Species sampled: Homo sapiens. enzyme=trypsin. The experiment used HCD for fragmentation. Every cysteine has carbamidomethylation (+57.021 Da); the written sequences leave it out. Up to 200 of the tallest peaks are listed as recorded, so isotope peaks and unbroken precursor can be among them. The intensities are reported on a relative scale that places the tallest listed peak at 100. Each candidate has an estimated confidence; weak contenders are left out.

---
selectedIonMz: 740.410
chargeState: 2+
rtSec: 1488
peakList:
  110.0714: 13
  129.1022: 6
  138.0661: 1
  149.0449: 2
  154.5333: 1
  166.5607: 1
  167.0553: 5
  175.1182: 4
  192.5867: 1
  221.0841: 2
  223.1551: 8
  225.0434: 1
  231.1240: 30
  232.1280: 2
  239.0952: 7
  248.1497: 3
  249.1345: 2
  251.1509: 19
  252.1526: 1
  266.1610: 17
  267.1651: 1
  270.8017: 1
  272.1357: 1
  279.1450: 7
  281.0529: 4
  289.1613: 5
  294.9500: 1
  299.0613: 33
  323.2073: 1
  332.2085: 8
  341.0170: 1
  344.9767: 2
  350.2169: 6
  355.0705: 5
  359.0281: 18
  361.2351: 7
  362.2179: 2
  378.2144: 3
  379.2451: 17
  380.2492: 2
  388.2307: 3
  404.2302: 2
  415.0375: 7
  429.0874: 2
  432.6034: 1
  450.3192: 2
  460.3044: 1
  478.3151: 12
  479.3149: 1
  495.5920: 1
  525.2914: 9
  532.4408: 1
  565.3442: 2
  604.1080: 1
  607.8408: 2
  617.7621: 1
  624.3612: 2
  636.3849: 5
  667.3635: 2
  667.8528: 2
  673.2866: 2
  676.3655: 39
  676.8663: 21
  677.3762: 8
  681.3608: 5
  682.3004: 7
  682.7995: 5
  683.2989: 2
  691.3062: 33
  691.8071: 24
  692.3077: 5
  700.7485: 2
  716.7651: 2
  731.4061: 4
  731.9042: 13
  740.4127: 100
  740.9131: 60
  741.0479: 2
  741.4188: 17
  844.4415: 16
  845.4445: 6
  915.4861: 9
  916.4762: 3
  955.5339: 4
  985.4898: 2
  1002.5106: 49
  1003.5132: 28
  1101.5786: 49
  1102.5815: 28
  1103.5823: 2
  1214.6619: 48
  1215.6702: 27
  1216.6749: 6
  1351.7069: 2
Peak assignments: [(175.1182, "y1 +R"), (289.1613, "y2 +N"), (388.2307, "y3 +V"), (525.2914, "y4 +H"), (624.3612, "y5 +V"), (844.4415, "y7 +GY"), (915.4861, "y8 +A"), (1002.5106, "y9 +S"), (1101.5786, "y10 +V"), (1214.6619, "y11 +L"), (607.8408, "y11++"), (1351.7069, "y12 +H"), (676.3655, "y12++"), (266.1610, "b2 +KH"), (379.2451, "b3 +L"), (478.3151, "b4 +V"), (565.3442, "b5 +S"), (636.3849, "b6 +A"), (955.5339, "b9 +GYV"), (272.1357, "y2-NH3"), (985.4898, "y9-NH3"), (667.3635, "y12-H2O++"), (667.8528, "y12-NH3++"), (248.1497, "b2-H2O"), (249.1345, "b2-NH3"), (361.2351, "b3-H2O"), (362.2179, "b3-NH3"), (460.3044, "b4-H2O"), (450.3192, "a4"), (731.4061, "parent-H2O++"), (731.9042, "parent-NH3++"), (740.4127, "parent++"), (223.1551, "int. HL-CO"), (251.1509, "int. HL"), (350.2169, "int. HLV"), (110.0714, "Imm-H"), (252.1526, "int. HL M+1"), (267.1651, "b2 M+1"), (380.2492, "b3 M+1"), (479.3149, "b4 M+1"), (676.8663, "y12++ M+1"), (740.9131, "parent++ M+1"), (741.4188, "parent++ M+2"), (845.4445, "y7 M+1"), (1003.5132, "y9 M+1"), (1102.5815, "y10 M+1"), (1103.5823, "y10 M+2"), (1215.6702, "y11 M+1"), (1216.6749, "y11 M+2")]
Candidates, best first:
1) KHLVSAGYVHVNR | 99%
Modified residues: none
Theoretical neutral mass: 1478.8106 Da
Share of listed intensity explained: 72%
Bond coverage: 11 of 12
Source protein: Bifunctional polynucleotide phosphatase/kinase (PNKP, Q96T60)
Position in protein: 384-396
Species: Homo sapiens
Neutral mass: 1478.805 Da
Order not shown by the fragments: G7-Y8